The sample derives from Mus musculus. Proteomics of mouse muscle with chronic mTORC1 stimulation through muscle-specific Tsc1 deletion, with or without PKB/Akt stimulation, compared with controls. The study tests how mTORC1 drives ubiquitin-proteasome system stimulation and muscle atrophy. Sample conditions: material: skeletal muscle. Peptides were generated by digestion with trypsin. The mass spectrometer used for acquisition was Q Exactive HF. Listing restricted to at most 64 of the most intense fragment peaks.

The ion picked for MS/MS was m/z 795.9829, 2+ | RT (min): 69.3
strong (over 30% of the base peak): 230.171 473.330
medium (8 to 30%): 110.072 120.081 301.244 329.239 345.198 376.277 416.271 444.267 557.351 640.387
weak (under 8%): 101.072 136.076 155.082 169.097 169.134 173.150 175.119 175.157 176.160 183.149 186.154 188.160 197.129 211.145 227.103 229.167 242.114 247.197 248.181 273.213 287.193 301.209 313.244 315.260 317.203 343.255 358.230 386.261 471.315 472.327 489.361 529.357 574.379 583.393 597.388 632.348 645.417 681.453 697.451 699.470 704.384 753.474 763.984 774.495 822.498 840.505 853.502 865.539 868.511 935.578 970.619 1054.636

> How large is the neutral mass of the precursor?
Taking the proton mass 1.00728 off the m/z and then multiplying by 2 gives 1589.951 Da.

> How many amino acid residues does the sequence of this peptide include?
10 residues long.

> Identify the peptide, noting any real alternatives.
(+229.16)-DVLM(+15.99)ISLTPK(+229.16) (prob. 99%)

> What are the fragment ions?
230.17 is intact tag, 317.20 is a1, 345.20 is b1, 376.28 is y1, 416.27 is a2, 444.27 is b2, 473.33 is y2, 529.36 is a3, 557.35 is b3, 574.38 is y3, 640.39 is b4-64, 704.38 is b4, 753.47 is b5-64, 763.98 is parent-64^2, 774.50 is y5, 840.51 is b6-64, 970.62 is y7-64, 1054.64 is b8-64

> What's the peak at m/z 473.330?
At m/z 473.330 the ion is y2, which denotes the last 2 residues (PK), charge 1+.

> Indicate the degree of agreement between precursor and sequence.
Expected m/z 795.9807; deviation +2.8 ppm.

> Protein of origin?
Immunoglobulin heavy constant gamma 2B (Ighg2b, P01867), residues 137 to 146; number of other genes with the same peptide: 3.

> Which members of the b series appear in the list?
b1, b2, b3 and b4.